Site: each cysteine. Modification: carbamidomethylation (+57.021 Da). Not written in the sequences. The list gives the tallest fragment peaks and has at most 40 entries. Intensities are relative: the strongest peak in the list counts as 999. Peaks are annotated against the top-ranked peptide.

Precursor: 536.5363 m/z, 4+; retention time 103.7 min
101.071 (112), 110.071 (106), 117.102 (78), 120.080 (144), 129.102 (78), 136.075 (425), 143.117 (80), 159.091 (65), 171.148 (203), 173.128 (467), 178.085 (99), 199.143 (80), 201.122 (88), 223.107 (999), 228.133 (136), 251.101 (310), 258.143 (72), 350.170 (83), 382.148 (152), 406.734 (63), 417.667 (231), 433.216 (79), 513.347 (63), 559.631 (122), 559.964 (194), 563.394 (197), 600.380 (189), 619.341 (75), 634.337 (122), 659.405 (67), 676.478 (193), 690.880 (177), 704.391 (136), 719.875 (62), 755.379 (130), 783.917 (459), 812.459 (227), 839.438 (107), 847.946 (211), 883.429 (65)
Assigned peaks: y4 513.347, y5 +S 600.380, y7 +PD 812.459, y7^2+ 406.734, y11^2+ 634.337, y12^2+ +L 690.880, y13^2+ +W 783.917, y14^2+ +Q 847.946, b2 +SY 251.101, b3 +V 350.170, y1-18 129.102, y14-17^2+ 839.438, a2 223.107, internal VV-28 171.148, internal LS-28 173.128, internal VV 199.143, internal LS 201.122, internal VQ 228.133, imm(Q) 101.071, imm(Y) 136.075, imm(W) 159.091
Peptide: SYVVQWLSRPDPDSPIRK (99%)
Chemical formula: C97H151N27O28; Monoisotopic mass: 2142.1222 Da; Intensity explained: 67%; Cleavages seen: 9 of 17; Order not fixed by the main ion series: S1-Y2, S8-D11, P12-D13, P15-K18

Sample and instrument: Species of origin: Homo sapiens. Experimental condition: material: cultured cells; method: SILAC triplex (light, medium, heavy), Q Exactive HCD DDA; mixed cell types: embryonic stem cells, embryonic stem cell-derived MSC, bone marrow-derived MSC; extract: chromatin-bound protein fraction; fraction: 11. Digestion protease: trypsin. Precursors were fragmented using HCD.